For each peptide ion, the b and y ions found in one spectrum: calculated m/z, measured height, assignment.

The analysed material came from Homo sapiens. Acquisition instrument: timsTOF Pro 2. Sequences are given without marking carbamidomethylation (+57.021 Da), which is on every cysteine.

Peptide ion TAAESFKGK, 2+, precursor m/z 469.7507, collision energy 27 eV
479.298 100 y4
566.330 50 y5
695.372 80 y6
766.409 49 y7
837.446 56 y8

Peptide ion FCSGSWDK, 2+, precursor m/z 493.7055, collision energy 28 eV
262.140 11 y2
308.106 35 b2
395.138 10 b3
448.219 14 y3
535.251 16 y4
539.192 13 b5
592.273 15 y5
679.305 68 y6
839.335 100 y7
840.298 8 b7

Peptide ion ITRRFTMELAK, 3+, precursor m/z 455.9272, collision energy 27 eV
371.240 41 b3
388.232 21 b6^2
453.753 27 b7^2
518.274 100 b8^2
574.816 49 b9^2
576.321 24 y9^2
591.317 20 y5
610.334 91 b10^2
626.845 24 y10^2
692.365 19 y6
906.498 21 b7
1035.540 12 b8
1148.625 7 b9

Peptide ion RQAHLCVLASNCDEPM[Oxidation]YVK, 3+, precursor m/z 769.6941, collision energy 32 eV
383.693 47 b6^2
433.227 62 b7^2
489.769 100 b8^2
493.263 32 b4
525.287 72 b9^2
529.220 57 y8^2
556.280 25 y4
568.803 42 b10^2
586.242 36 y9^2
606.347 29 b5
625.825 40 b11^2
653.333 43 y5
665.276 62 y11^2
705.840 40 b12^2
721.818 47 y12^2
763.354 55 b13^2
766.378 22 b6
771.352 72 y13^2
782.375 4 y6
827.875 36 b14^2
865.446 19 b7
897.402 54 y7
978.530 32 b8
1031.451 9 b17^2
1049.567 28 b9
1057.433 22 y8
1080.985 26 b18^2
1136.599 36 b10
1171.476 19 y9
1258.508 27 y10
1329.545 36 y11
1654.742 16 b14

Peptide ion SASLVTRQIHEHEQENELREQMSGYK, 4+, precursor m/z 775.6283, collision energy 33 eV
556.282 100 y9^2
611.831 34 b11^2
680.360 39 b12^2
742.346 27 y12^2
843.468 35 b8
939.426 30 y15^2
956.552 27 b9
994.975 37 b17^2
1003.947 58 y16^2
1072.477 41 y17^2

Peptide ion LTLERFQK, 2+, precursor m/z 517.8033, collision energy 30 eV
275.171 29 y2
422.240 23 y3
578.341 19 y4
613.367 20 b5
707.383 43 y5
760.435 10 b6
820.468 100 y6
888.494 14 b7
921.515 59 y7